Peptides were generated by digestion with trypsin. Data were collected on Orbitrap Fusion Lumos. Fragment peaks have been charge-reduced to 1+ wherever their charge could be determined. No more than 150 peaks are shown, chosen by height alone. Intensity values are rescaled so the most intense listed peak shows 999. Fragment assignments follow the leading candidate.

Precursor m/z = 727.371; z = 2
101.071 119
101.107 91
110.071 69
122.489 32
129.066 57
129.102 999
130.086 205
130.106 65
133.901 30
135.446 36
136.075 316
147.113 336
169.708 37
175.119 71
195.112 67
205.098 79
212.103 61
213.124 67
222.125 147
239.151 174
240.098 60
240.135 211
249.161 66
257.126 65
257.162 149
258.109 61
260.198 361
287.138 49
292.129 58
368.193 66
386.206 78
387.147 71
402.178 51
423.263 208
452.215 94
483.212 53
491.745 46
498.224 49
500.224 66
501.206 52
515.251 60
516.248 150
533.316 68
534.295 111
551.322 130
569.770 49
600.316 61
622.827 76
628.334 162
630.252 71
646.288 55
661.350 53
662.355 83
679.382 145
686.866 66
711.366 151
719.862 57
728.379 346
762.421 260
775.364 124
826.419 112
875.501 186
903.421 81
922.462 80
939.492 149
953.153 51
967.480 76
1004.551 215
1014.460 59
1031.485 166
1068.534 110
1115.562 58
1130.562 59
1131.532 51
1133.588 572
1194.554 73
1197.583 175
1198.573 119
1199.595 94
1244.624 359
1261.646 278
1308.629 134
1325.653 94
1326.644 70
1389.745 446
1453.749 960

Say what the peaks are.
147.113 is y1; 260.198 is y2; 423.263 is y3; 551.322 is y4; 679.382 is y5; 826.419 is y6; 939.492 is y7; 1068.534 is y8; 1197.583 is y9; 1325.653 is y10; 257.162 is b2; 386.206 is b3; 515.251 is b4; 628.334 is b5; 775.364 is b6; 903.421 is b7; 452.215 is b7++; 1031.485 is b8; 516.248 is b8++; 1194.554 is b9; 129.102 is y1-H2O; 130.086 is y1-NH3; 534.295 is y4-NH3; 662.355 is y5-NH3; 762.421 is y6-CH4SO; 875.501 is y7-CH4SO; 922.462 is y7-NH3; 1004.551 is y8-CH4SO; 1133.588 is y9-CH4SO; 1261.646 is y10-CH4SO; 1308.629 is y10-NH3; 239.151 is b2-H2O; 240.135 is b2-NH3; 368.193 is b3-H2O; 498.224 is b4-NH3; 711.366 is b6-CH4SO; 1014.460 is b8-NH3; 101.107 is a1; 1453.749 is precursor; 101.071 is Q immonium; 136.075 is Y immonium; 130.106 is y1-H2O iso1

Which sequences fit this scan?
{"KQEELM(ox)QQYLK": "near certain"}

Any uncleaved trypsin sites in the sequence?
Missed cleavage count: 1; located after K1.

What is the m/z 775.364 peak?
The peak at m/z 775.364 is the ion b6, which here means the first 6 residues (KQEELM), charge 1+.